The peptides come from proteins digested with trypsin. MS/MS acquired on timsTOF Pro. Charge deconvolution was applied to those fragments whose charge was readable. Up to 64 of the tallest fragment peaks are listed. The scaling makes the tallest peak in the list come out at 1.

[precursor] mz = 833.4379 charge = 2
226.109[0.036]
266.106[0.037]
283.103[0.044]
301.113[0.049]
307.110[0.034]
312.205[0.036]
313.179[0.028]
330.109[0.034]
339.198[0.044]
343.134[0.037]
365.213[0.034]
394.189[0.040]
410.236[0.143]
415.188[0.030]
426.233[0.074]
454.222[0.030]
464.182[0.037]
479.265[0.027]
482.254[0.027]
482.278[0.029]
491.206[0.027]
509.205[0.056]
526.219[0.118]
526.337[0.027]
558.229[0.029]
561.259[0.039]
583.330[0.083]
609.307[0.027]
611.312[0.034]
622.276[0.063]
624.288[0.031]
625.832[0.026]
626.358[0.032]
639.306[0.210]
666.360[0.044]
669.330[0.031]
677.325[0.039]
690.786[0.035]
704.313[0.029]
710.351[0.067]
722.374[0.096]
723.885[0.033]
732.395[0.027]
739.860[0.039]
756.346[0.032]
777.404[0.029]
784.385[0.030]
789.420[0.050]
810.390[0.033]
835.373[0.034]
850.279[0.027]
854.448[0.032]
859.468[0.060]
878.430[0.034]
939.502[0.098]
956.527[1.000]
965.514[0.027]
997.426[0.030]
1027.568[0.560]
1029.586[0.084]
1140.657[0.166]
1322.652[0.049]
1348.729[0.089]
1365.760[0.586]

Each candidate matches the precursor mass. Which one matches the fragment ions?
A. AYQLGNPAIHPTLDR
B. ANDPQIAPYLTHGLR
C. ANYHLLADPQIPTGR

Candidate B.

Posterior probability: 0.99
Annotated peaks: y8 (956.527), y12 (1365.760), y9 (1027.568), b6 (639.306), y10 (1140.657), internal PQIA (410.236), b5 (526.219), y8-NH3 (939.502), y12-NH3 (1348.729), y5 (583.330), b7 (710.351), b6-NH3 (622.276), y7 (859.468), b5-NH3 (509.205), y14-NH3(2+) (789.420), b3 (301.113), b3-H2O (283.103), internal PQI (339.198), a6 (611.312), internal PYLTHG (669.330), y4 (482.278), y13-NH3(2+) (732.395)